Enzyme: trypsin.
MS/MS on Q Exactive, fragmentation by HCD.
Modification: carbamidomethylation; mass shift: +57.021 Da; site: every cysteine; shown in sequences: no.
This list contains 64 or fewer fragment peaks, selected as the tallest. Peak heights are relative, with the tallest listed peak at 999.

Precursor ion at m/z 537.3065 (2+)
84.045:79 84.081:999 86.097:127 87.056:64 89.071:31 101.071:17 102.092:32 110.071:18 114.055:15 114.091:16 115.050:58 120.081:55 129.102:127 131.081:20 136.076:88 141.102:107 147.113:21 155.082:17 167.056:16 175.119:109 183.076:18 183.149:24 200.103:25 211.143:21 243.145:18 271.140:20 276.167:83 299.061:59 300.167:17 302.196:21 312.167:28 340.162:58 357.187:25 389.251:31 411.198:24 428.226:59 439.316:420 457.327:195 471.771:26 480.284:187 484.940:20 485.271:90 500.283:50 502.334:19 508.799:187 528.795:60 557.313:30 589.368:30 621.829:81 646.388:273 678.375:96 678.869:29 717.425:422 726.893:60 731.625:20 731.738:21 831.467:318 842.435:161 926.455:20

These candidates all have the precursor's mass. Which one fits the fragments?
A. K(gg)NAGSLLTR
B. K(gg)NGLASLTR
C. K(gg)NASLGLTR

A, sequence K(gg)NAGSLLTR.

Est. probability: 0.99
What each peak is:
immonium L/I 86.10
immonium N 87.06
y_1 175.12
y_2 276.17
b_2-NH3 340.16
b_2 357.19
y_3 389.25
b_3-NH3 411.20
b_3 428.23
y_4 502.33
parent-NH3^2+ 528.80
y_5 589.37
y_6 646.39
y_7 717.43
y_8 831.47